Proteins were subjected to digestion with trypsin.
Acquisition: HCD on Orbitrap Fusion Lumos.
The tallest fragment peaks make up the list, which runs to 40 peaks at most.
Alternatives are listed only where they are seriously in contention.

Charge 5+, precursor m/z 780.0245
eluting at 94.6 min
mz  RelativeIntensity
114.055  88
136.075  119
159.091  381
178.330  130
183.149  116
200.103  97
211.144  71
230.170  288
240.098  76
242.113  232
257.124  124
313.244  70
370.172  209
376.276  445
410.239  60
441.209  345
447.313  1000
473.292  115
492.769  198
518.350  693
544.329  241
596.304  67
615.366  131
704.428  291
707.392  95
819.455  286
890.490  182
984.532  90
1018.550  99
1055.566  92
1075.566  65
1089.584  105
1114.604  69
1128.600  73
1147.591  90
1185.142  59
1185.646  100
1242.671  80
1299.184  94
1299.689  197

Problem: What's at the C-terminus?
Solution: K = lysine.

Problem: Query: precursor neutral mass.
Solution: The calculation (m/z − 1.00728) × 5 returns 3895.086 Da.

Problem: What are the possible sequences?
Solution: [Acetyl]-AQQAADK[TMT6plex]YLYVDK[TMT6plex]NFINNPLAQADWAAK[TMT6plex]
Certainty: 0.99

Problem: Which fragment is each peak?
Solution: b1 at 114.055, Imm-Y at 136.075, Imm-W at 159.091, internal PL-CO at 183.149, internal QA at 200.103, internal PL at 211.144, intact tag at 230.170, b2 at 242.113, internal QQ at 257.124, b3 at 370.172, y1 at 376.276, internal PLAQ at 410.239, b4 at 441.209, y2 at 447.313, internal DK[TMT6plex] at 473.292, b7^2 at 492.769, y3 at 518.350, internal ADK[TMT6plex] at 544.329, internal PLAQAD at 596.304, internal AADK[TMT6plex] at 615.366, y4 at 704.428, y11^2 at 707.392, y5 at 819.455, y6 at 890.490, b7 at 984.532, y7 at 1018.550, y8 at 1089.584, b15^2 at 1128.600, b8 at 1147.591, b16^2 at 1185.142, y9-NH3 at 1185.646, b9-H2O at 1242.671, b18^2 at 1299.184, b18^2+i at 1299.689

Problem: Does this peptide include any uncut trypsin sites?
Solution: 2, located after K7 and K13.

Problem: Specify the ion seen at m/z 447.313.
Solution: Ion: y2. m/z: 447.313. Corresponds to the last 2 residues (AK), charge 1+.

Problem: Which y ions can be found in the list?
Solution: y1, y2, y3, y4, y5, y6, y7, y8 and y11.